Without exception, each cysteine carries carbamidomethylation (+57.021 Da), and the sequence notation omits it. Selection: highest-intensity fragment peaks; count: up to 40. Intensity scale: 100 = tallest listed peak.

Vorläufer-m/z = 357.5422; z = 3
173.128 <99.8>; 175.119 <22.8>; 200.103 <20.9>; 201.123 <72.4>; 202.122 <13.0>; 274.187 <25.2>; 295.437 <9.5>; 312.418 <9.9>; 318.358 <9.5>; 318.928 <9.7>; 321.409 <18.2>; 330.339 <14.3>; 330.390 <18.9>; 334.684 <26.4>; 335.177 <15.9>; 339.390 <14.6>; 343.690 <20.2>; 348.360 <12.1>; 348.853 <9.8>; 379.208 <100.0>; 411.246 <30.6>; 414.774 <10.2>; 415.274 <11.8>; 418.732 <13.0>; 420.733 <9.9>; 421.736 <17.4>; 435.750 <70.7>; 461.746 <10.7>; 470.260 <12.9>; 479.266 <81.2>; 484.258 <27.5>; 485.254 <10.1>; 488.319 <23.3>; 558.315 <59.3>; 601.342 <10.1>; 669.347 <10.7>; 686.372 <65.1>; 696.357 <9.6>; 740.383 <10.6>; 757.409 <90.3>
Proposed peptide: LSLAQFHVR
How sure: 0.99
Competing matches: none
Formula: C49H79N15O12
Calculated monoisotopic mass: 1069.6033 Da
Precursor mass error: +1.4 ppm
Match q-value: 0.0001
Source protein: Myb family DNA-binding domain-containing protein (TGME49_275480, S8GDA5)
Order not shown by the fragments: none
Fragment assignments:
379.208  y6++
173.128  a2
757.409  y6
479.266  y8++
201.123  b2
435.750  y7++
686.372  y5
558.315  y4
411.246  y3
274.187  y2
175.119  y1
200.103  int(AQ)
343.690  y5++
335.177  y5-NH3++
470.260  y8-H2O++
669.347  y5-NH3
740.383  y6-NH3

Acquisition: Source organism: Toxoplasma gondii ME49. The sample: extract: streptavidin enrichment of biotinylated proteins, in-gel tryptic digest. The digesting enzyme was trypsin.